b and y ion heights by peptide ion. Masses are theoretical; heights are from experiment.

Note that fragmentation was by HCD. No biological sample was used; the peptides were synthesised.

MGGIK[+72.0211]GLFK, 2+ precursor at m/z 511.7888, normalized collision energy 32
- 147.113 : 468 "y1"
- 189.069 : 225 "b2"
- 246.091 : 234 "b3"
- 294.181 : 162 "y2"
- 332.705 : 18 "y5²⁺"
- 359.175 : 41 "b4"
- 389.247 : 54 "y6²⁺"
- 407.265 : 58 "y3"
- 417.758 : 36 "y7²⁺"
- 446.269 : 95 "y8²⁺"
- 464.287 : 304 "y4"
- 559.291 : 2 "b5"
- 616.312 : 18 "b6"
- 664.403 : 512 "y5"
- 729.396 : 12 "b7"
- 777.487 : 32 "y6"
- 834.508 : 361 "y7"
- 891.530 : 1000 "y8"

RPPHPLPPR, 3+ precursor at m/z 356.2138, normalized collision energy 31
- 175.119 : 180 "y1"
- 176.111 : 13 "b3²⁺"
- 185.116 : 59 "y3²⁺"
- 244.640 : 186 "b4²⁺"
- 254.161 : 93 "b2"
- 272.172 : 45 "y2"
- 290.184 : 206 "y5²⁺"
- 293.166 : 57 "b5²⁺"
- 349.708 : 32 "b6²⁺"
- 351.214 : 214 "b3"
- 358.714 : 11 "y6²⁺"
- 369.224 : 1000 "y3"
- 398.235 : 2 "b7²⁺"
- 407.240 : 4 "y7²⁺"
- 455.767 : 21 "y8²⁺"
- 482.309 : 116 "y4"
- 488.273 : 767 "b4"
- 579.361 : 320 "y5"
- 585.326 : 2 "b5"
- 716.420 : 6 "y6"

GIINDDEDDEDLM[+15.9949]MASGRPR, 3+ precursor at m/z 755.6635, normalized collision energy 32
- 171.113 : 427 "b2"
- 175.119 : 491 "y1"
- 272.172 : 238 "y2"
- 284.197 : 405 "b3"
- 461.223 : 49 "y8²⁺"
- 485.294 : 126 "y4"
- 517.765 : 186 "y9²⁺"
- 572.326 : 70 "y5"
- 575.279 : 280 "y10²⁺"
- 628.294 : 56 "b6"
- 639.800 : 140 "y11²⁺"
- 643.363 : 191 "y6"
- 697.314 : 327 "y12²⁺"
- 754.827 : 102 "y13²⁺"
- 774.404 : 38 "y7"
- 819.348 : 116 "y14²⁺"
- 876.862 : 194 "y15²⁺"
- 934.375 : 608 "y16²⁺"
- 991.397 : 1000 "y17²⁺"
- 1034.523 : 45 "y9"
- 1047.939 : 322 "y18²⁺"

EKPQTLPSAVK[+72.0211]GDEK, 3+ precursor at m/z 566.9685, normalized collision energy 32
- 147.113 : 387 "y1"
- 258.145 : 342 "b2"
- 276.155 : 363 "y2"
- 292.656 : 38 "b5²⁺"
- 324.664 : 115 "y5²⁺"
- 349.198 : 47 "b6²⁺"
- 355.198 : 100 "b3"
- 374.198 : 172 "y6²⁺"
- 391.182 : 56 "y3"
- 397.724 : 13 "b7²⁺"
- 409.716 : 21 "y7²⁺"
- 448.204 : 566 "y4"
- 453.232 : 183 "y8²⁺"
- 483.256 : 34 "b4"
- 501.759 : 626 "y9²⁺"
- 526.293 : 5 "b10²⁺"
- 584.304 : 307 "b5"
- 626.351 : 31 "b11²⁺"
- 648.320 : 1000 "y5"
- 697.388 : 340 "b6"
- 712.375 : 11 "b13²⁺"
- 721.380 : 48 "y13²⁺"
- 747.388 : 342 "y6"
- 785.428 : 40 "y14²⁺"
- 794.441 : 21 "b7"
- 818.425 : 303 "y7"
- 881.473 : 55 "b8"
- 905.457 : 801 "y8"
- 952.510 : 65 "b9"
- 1002.510 : 663 "y9"
- 1051.578 : 101 "b10"
- 1115.594 : 5 "y10"
- 1216.642 : 21 "y11"

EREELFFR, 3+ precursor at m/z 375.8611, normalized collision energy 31
- 175.119 : 1000 "y1"
- 235.132 : 249 "y3²⁺"
- 272.622 : 12 "b4²⁺"
- 286.151 : 69 "b2"
- 322.187 : 578 "y2"
- 329.164 : 34 "b5²⁺"
- 402.698 : 12 "b6²⁺"
- 415.194 : 103 "b3"
- 469.256 : 901 "y3"
- 498.767 : 24 "y7²⁺"
- 544.236 : 599 "b4"
- 582.340 : 70 "y4"
- 657.320 : 185 "b5"
- 804.389 : 32 "b6"